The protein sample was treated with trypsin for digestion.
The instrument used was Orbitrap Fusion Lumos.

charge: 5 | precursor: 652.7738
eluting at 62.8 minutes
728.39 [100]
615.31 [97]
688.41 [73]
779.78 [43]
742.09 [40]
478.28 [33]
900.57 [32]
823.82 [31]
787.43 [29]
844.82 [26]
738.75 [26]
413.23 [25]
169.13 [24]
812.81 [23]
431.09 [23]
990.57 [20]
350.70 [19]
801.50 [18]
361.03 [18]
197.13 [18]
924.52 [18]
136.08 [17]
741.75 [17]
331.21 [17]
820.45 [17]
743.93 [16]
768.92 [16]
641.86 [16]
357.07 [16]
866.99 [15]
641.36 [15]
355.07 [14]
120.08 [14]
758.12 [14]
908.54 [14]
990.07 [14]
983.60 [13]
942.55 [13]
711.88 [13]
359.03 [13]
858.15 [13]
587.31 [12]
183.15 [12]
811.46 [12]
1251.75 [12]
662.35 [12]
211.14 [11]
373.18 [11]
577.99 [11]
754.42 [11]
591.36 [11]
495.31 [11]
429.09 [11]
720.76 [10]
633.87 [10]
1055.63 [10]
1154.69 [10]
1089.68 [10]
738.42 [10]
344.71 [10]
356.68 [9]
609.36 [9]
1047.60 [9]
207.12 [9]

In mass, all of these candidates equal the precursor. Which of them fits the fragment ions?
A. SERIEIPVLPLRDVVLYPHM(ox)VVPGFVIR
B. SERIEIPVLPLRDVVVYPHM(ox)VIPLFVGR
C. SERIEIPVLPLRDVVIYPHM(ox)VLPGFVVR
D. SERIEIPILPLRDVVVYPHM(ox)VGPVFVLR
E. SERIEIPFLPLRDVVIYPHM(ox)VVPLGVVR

Select B (SERIEIPVLPLRDVVVYPHM(ox)VIPLFVGR). How many b and y ions match? 11 for A, 22 for B, 7 for C, 5 for D and 5 for E.

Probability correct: 99%
Ions assigned:
331.21	y3
478.28	y4
591.36	y5
688.41	y6
344.71	y6^2
801.50	y7
900.57	y8
1047.60	y9
641.36	y11^2
741.75	y19^3
844.82	y22^3
373.18	b3
615.31	b5
728.39	b6
413.23	b7^2
924.52	b8
908.54	b16^2
990.07	b17^2
738.42	b19^3
787.43	b20^3
820.45	b21^3
858.15	b22^3
983.60	y9-CH4SO
609.36	y11-CH4SO^2
587.31	a5
169.13	int PV-CO
183.15	int IP-CO
197.13	int PV
211.14	int IP
120.08	immonium F
136.08	immonium Y
641.86	y11^2 M+1
742.09	y19^3 M+1
990.57	b17^2 M+1